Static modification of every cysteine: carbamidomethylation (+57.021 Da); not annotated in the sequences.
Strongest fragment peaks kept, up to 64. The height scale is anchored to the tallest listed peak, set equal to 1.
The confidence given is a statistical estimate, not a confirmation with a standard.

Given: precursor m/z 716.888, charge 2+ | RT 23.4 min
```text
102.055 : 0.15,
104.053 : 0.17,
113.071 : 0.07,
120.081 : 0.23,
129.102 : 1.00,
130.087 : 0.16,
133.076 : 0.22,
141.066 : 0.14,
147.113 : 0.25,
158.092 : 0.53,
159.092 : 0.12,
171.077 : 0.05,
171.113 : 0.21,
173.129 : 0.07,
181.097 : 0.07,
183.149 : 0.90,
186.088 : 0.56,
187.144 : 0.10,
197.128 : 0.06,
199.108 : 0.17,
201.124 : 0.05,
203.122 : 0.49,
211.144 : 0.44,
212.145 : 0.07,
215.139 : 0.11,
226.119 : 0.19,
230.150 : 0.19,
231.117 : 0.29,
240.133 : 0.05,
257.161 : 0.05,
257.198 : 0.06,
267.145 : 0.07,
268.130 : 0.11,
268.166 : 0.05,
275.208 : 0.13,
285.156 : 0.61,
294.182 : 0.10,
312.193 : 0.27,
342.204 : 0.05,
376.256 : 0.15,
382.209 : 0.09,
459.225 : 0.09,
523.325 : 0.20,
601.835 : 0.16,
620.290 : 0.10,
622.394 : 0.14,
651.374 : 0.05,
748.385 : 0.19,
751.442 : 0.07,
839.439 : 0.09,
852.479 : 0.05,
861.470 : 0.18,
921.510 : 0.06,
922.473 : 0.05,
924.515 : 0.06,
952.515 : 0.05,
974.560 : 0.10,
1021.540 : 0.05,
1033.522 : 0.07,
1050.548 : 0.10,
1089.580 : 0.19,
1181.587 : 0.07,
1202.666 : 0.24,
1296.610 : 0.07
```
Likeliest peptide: MVLDLLKEQSEK - firm, 99%
PTMs: none; Bond coverage: 8 of 11; Precursor neutral mass: 1431.761 Da
Explained peaks:
immonium E	102.06
immonium M	104.05
y1-H2O	129.10
y1-NH3	130.09
y1	147.11
a2	203.12
b2	231.12
int(LDL)	342.20
b4	459.23
y10++	601.84
y5	620.29
y11++	651.37
y6	748.39
y7	861.47
y8	974.56
y9	1089.58
y10	1202.67

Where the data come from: Proteolytic enzyme: trypsin. Instrument for these spectra: Orbitrap Exploris 480.